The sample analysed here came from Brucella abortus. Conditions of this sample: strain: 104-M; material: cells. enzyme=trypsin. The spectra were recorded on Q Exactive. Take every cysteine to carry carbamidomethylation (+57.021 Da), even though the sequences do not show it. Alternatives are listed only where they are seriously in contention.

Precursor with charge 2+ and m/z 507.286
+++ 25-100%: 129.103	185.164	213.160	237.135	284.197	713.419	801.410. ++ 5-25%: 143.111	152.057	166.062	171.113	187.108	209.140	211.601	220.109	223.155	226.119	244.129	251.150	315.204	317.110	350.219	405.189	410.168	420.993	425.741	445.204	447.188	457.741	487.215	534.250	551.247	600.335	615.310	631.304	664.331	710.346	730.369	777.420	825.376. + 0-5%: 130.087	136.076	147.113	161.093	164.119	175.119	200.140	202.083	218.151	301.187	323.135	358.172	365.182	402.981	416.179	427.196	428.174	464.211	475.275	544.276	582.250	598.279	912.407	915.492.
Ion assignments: a2 at 185.164, y2 at 187.108, b2 at 213.160, b3 at 284.197, y3 at 315.204, int(SND) at 317.110, int(NDK) at 358.172, int(VSND) at 416.179, int(SNDK) at 445.204, y5 at 544.276, y6 at 631.304, y7 at 730.369, y8 at 801.410
Peptide: VIAVSNDKPA, 0.99
Calculated mass: 1012.5553 Da
Share of listed intensity explained: 34%
Backbone bonds with an ion: 6 of 9
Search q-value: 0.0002
Protein's organism: Brucella abortus
Residues whose order the peaks leave open: V1-I2, N6-D7, P9-A10